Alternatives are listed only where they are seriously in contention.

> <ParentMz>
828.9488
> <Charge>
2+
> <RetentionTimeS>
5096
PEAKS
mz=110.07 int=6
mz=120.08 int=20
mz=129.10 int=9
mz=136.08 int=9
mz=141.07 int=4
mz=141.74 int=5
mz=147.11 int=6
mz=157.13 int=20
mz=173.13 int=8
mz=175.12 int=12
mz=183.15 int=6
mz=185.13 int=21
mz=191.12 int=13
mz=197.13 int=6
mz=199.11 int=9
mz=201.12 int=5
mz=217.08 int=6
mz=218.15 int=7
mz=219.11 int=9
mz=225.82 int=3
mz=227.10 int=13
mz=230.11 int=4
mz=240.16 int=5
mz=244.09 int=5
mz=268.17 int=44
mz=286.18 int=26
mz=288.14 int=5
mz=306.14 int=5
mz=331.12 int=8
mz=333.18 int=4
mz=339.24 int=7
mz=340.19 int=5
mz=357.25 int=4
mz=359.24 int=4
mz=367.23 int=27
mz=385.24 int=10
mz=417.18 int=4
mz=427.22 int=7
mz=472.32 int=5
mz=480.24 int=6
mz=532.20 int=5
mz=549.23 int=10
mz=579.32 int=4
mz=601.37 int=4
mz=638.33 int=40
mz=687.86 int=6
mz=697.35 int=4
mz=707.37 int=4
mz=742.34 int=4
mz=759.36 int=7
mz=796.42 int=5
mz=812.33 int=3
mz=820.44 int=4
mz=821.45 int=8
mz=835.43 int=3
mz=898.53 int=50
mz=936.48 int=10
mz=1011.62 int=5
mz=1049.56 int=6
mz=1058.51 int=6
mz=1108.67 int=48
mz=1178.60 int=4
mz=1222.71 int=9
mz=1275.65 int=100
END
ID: AFSENPLPTVEIAIR - 99%
Elemental formula: C75H121N19O23 | Cleavages seen: 10 of 14 | Protein match: SWI/SNF-related matrix-associated actin-dependent regulator of chromatin subfamily B member 1 (SMARCB1, Q12824) | Position in protein: 327-341 | Neutral mass: 1655.883 Da | Peptide ends: one end was not made by the enzyme
Explained peaks: 120.08 (imm F), 175.12 (y1), 191.12 (a2), 219.11 (b2), 288.14 (b3-H2O), 306.14 (b3), 331.12 (int. SEN), 359.24 (y3), 417.18 (b4-H2O), 427.22 (int. PTVE), 472.32 (y4), 532.20 (b5-NH3), 549.23 (b5), 601.37 (y5), 742.34 (b7-NH3), 759.36 (b7), 820.44 (precursor-NH3++), 898.53 (y8), 1011.62 (y9), 1108.67 (y10), 1222.71 (y11)

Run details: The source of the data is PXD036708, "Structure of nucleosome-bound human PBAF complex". The sample was taken from Homo sapiens. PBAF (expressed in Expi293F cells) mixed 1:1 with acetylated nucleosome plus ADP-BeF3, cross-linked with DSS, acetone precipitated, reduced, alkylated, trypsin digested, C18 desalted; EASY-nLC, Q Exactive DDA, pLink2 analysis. The sample: strain: Expi293F; material: purified recombinant PBAF complex bound to acetylated nucleosome; treatment: DSS cross-linking with ADP-BeF3. Protein cleavage by trypsin. Fragment spectra were generated by HCD and measured on Q Exactive.